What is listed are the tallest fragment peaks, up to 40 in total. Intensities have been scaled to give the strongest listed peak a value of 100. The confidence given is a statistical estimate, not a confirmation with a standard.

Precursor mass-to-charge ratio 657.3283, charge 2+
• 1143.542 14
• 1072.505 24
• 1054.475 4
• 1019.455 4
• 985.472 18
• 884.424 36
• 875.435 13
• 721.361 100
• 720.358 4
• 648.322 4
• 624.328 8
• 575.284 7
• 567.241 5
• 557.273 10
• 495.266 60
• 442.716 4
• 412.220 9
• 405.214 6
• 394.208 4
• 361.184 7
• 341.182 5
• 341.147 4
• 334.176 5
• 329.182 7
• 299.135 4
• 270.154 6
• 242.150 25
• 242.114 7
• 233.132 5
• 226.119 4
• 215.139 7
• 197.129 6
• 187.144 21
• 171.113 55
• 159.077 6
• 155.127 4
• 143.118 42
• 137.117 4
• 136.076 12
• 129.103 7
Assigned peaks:
136.076,Y immonium
137.117,y1-H2O
143.118,a2
155.127,y1
159.077,int(AS)
171.113,b2
226.119,int(PQ)
242.150,b3
270.154,y2
329.182,b4
341.147,int(PQD)
361.184,y6++
412.220,b5-H2O
442.716,y7++
495.266,y4
567.241,int(PEPQD)
575.284,b6-H2O
648.322,parent-H2O++
721.361,y6
884.424,y7
985.472,y8
1072.505,y9
1143.542,y10
Top candidate: GLASTYPEPQDK[+8.0142], probability 0.99
Mods: a heavy SILAC label on K12
Elemental formula: C51[13C]6H88N12[15N]2O21
Theoretical neutral mass: 1312.6390 Da
Bond coverage: 8 of 11
Organism: Drosophila melanogaster

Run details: organism=Drosophila melanogaster. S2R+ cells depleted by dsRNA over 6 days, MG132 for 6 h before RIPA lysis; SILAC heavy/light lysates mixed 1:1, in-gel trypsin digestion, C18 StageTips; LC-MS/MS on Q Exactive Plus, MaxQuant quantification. Experimental condition: strain: S2R+; material: cells; silac mix: Hakai knockdown (heavy) vs lacZ control knockdown (light), forward. enzyme=trypsin. Data were collected with HCD fragmentation on Q Exactive Plus.